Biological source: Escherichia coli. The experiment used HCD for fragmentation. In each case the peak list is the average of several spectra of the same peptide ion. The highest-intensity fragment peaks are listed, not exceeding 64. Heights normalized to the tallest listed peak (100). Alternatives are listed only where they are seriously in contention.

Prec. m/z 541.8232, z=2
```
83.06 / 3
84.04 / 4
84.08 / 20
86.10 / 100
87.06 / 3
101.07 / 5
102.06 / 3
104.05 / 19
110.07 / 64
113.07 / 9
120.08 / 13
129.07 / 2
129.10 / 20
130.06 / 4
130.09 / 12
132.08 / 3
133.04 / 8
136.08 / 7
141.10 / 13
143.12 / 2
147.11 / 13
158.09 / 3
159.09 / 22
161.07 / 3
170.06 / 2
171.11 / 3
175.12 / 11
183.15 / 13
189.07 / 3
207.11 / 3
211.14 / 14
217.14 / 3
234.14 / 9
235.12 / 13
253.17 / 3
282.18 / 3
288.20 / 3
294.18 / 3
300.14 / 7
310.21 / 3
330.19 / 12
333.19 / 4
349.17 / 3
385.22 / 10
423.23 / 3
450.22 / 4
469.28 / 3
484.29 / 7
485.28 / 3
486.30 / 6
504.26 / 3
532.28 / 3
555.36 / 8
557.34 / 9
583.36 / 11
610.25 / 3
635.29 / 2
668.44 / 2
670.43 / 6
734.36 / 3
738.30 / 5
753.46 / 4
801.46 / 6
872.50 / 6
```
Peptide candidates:
1) IPAMIAPTLR | very high, 99%
Mods: none
Elemental formula: C49H87N13O12S
Backbone bonds with an ion: 8 of 9
What each peak is: 86.10 -> imm L/I, 104.05 -> imm M, 158.09 -> y1-NH3, 175.12 -> y1, 183.15 -> a2, 211.14 -> b2, 282.18 -> b3, 288.20 -> y2, 300.14 -> int PAM, 469.28 -> y4-NH3, 485.28 -> y9 2+, 486.30 -> y4, 557.34 -> y5, 670.43 -> y6, 801.46 -> y7, 872.50 -> y8